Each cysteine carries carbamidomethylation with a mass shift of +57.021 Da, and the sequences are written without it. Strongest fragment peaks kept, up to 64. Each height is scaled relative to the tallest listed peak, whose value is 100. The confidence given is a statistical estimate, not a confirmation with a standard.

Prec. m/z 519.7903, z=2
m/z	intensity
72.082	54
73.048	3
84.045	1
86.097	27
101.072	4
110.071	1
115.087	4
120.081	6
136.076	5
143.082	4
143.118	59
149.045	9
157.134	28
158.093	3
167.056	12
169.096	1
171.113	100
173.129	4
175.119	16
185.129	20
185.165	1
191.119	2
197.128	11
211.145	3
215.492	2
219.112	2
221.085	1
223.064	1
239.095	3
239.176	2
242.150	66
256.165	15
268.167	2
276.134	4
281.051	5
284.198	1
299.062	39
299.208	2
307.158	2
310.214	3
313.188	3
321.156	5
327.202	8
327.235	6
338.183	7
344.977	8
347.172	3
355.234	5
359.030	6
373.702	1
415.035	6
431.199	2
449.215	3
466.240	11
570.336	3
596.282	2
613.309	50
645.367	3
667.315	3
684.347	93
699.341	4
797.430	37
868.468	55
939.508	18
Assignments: 175.119: y1 +R, 338.183: y2 +Y, 466.240: y3 +Q, 613.309: y4 +F, 307.158: y4 2+, 684.347: y5 +A, 797.430: y6 +L, 868.468: y7 +A, 939.508: y8 +A, 171.113: b2 +VA, 242.150: b3 +A, 355.234: b4 +L, 158.093: y1-NH3, 321.156: y2-NH3, 449.215: y3-NH3, 596.282: y4-NH3, 667.315: y5-NH3, 143.118: a2, 115.087: internal-AA-CO, 143.082: internal-AA, 157.134: internal-AL-CO, 185.129: internal-AL, 191.119: internal-AF-CO, 219.112: internal-AF, 256.165: internal-AAL, 276.134: internal-FQ, 327.202: internal-AALA, 347.172: internal-AFQ, 72.082: imm. V, 84.045: imm. Q-NH3, 86.097: imm. L/I, 101.072: imm. Q, 120.081: imm. F, 136.076: imm. Y
Proposed peptide: VAALAFQYR
Confidence: 99%
Modified residues: none
Formula: C49H75N13O12
Calculated monoisotopic mass: 1037.5658 Da
Share of listed intensity explained: 83%
Backbone bonds with an ion: 8 of 8
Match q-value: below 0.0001
Protein: 2-oxoglutarate dehydrogenase, E1 component (SucA) (sucA, Q0RD67)
Observed mass: 1037.566 Da
Residues the ladder does not order: none

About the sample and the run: Biological source: Frankia alni ACN14a. Sample details: strain: ACN14a. Peptides were generated by digestion with trypsin. Data acquired on Q Exactive.